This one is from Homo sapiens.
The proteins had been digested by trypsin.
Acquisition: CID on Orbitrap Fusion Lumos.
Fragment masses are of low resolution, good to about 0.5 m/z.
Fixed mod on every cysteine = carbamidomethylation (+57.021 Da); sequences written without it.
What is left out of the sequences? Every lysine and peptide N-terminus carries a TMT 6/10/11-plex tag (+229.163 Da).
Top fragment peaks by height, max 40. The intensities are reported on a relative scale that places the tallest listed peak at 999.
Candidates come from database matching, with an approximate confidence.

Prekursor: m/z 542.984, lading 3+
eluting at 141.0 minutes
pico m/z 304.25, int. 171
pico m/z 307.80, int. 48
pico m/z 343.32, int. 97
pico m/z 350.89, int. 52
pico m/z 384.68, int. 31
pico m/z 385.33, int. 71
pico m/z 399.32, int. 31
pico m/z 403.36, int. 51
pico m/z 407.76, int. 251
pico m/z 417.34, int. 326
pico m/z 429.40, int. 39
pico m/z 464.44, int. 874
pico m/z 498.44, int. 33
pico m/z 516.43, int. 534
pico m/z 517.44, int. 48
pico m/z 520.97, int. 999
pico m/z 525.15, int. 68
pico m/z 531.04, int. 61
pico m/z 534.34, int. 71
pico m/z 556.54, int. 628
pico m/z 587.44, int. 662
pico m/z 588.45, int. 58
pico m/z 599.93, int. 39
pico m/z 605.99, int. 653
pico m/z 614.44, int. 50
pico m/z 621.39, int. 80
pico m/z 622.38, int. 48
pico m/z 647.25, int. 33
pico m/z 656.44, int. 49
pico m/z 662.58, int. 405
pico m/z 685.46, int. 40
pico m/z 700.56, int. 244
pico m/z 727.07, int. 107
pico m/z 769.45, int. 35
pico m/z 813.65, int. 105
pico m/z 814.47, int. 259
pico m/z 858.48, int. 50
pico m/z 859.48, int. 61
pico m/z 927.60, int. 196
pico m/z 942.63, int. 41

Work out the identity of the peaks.
304.25 = y2 +ER, 417.34 = y3 +I, 516.43 = y4 +V, 587.44 = y5 +A, 700.56 = y6 +L, 350.89 = y6(2+), 813.65 = y7 +L, 942.63 = y8 +E, 614.44 = b3 +QQQ, 685.46 = b4 +A, 343.32 = b4(2+), 814.47 = b5 +E, 927.60 = b6 +L, 464.44 = b6(2+), 520.97 = b7(2+) +L, 556.54 = b8(2+) +A, 605.99 = b9(2+) +V, 662.58 = b10(2+) +I, 727.07 = b11(2+) +E, 399.32 = y3-H2O, 407.76 = y7(2+) or b5(2+), 517.44 = y4+i, 588.45 = y5+i

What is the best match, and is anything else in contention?
QQQAELLAVIER
Confidence in the match: confident

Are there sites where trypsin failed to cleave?
No missed sites.